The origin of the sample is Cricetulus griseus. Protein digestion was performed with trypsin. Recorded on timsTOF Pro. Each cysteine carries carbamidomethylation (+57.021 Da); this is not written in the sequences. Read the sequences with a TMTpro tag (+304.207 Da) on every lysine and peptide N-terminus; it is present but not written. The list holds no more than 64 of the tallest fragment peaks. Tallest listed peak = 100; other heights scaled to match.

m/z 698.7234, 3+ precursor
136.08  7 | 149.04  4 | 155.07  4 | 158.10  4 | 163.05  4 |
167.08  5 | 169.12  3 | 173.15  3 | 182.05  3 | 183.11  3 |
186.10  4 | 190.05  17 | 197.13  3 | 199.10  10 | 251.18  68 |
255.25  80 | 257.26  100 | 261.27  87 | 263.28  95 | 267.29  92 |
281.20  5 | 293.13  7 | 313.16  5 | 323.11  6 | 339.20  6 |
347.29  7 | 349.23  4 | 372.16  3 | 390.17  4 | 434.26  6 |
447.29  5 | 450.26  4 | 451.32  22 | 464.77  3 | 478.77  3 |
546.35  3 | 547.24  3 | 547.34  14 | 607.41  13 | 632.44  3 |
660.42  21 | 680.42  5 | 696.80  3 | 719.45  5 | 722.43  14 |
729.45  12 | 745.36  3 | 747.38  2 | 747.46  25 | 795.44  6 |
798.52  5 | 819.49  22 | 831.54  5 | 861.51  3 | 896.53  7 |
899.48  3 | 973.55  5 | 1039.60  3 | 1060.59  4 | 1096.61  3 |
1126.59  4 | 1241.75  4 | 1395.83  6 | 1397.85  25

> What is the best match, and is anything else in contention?
EILSPESQSPDGVK
Probability correct: 0.99

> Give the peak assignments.
434.26 (b1), 451.32 (y1), 547.34 (b2), 607.41 (y3), 632.44 (a3), 660.42 (b3), 722.43 (y4), 729.45 (b4-H2O), 747.46 (b4), 819.49 (y5), 973.55 (b6), 1060.59 (b7)

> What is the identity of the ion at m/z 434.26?
Peak at m/z 434.26, assigned b1: the first residue (E), charge 1+.